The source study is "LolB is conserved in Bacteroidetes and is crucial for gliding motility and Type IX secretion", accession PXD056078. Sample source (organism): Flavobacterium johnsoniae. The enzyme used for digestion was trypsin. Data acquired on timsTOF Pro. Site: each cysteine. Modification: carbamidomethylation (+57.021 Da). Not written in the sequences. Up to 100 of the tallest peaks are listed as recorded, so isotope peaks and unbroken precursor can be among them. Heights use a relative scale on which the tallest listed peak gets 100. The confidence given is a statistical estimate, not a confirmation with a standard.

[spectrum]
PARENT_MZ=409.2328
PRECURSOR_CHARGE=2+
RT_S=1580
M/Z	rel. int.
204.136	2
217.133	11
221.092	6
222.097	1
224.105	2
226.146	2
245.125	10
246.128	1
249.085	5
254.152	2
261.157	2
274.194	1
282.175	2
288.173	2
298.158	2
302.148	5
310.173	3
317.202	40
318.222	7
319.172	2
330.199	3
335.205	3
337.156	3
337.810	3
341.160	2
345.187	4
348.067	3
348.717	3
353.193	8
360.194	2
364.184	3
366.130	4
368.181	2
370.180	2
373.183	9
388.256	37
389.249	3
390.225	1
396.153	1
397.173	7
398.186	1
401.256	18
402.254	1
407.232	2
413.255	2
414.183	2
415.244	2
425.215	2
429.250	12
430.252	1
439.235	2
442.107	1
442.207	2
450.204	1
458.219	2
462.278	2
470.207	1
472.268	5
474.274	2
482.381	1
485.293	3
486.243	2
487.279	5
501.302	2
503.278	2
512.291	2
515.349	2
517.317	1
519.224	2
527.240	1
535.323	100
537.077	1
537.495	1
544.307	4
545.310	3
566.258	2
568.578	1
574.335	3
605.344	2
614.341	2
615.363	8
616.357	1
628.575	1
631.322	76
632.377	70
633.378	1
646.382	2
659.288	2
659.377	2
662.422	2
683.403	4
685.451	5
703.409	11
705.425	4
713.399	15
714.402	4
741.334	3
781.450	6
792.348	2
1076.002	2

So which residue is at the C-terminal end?
Lysine, K.

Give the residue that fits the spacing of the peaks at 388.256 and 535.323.
The gap equals 147.067 and corresponds to phenylalanine (F), which has a residue mass of 147.068.

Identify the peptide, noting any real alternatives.
  NAPFAIGK - confident, 99%

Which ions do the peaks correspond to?
y5+ at 535.323 | y6+ at 632.377 | y4+ at 388.256 | internal PFAI at 429.250 | y7+ at 703.409 | y6-NH3+ at 615.363 | b6+ at 614.341 | y2+ at 204.136 | y6+ iso1 at 633.378 | internal PFAI iso1 at 430.252

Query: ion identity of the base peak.
That peak, m/z 535.323, is y5+: the last 5 residues (FAIGK), charge 1+.

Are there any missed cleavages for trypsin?
None were missed.

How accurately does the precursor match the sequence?
Error in ppm: +2.0 (calculated m/z 409.2320).

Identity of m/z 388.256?
m/z 388.256 is assigned as y4+, that is, the last 4 residues (AIGK), charge 1+.